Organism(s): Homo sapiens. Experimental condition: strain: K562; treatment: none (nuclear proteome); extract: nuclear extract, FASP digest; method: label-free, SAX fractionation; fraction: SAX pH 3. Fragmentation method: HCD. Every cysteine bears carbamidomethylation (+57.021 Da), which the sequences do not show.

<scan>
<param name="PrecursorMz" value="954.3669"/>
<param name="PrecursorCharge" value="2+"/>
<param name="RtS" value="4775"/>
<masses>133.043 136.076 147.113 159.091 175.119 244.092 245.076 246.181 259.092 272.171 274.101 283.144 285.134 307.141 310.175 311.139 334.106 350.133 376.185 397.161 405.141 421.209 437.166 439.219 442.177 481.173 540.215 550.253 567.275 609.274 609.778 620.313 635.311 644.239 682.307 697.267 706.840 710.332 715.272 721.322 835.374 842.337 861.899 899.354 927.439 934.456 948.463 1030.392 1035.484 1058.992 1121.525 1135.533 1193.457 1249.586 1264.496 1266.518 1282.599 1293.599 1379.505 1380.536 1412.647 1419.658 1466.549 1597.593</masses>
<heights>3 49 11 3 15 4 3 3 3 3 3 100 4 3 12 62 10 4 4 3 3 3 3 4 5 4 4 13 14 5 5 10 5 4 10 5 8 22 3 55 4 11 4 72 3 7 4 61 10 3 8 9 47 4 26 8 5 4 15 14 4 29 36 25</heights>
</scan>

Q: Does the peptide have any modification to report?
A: No, nothing to report.

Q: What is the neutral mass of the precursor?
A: Neutral mass = 2 × (m/z − 1.00728) = 1906.719 Da.

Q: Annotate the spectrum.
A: 133.043 immonium C(cam) | 136.076 immonium Y | 147.113 y(1) | 244.092 int. DQ | 274.101 int. SDA | 283.144 a(2) | 310.175 y(2) | 311.139 b(2) | 334.106 int. MSD | 350.133 int. DAY | 405.141 int. MSDA | 421.209 y(3)-H2O | 437.166 int. SDAY | 439.219 y(3) | 442.177 b(3) | 481.173 int. FMSD | 550.253 y(4)-NH3 | 567.275 y(4) | 644.239 b(5) | 682.307 y(5) | 697.267 b(6)-H2O | 715.272 b(6) | 842.337 y(6) | 899.354 y(7) | 1030.392 y(8) | 1193.457 y(9) | 1264.496 y(10) | 1379.505 y(11) | 1466.549 y(12) | 1597.593 y(13)

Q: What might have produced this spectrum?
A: YFMSDAYMGCDQEYK
How sure: confident, 99%

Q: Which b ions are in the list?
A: b2, b3, b5 and b6.

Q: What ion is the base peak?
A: The annotation at m/z 283.144 is a(2), which stands for the first 2 residues (YF), charge 1+, minus CO.

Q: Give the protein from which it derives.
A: U5 small nuclear ribonucleoprotein 200 kDa helicase (SNRNP200, O75643), residues 2107 to 2121.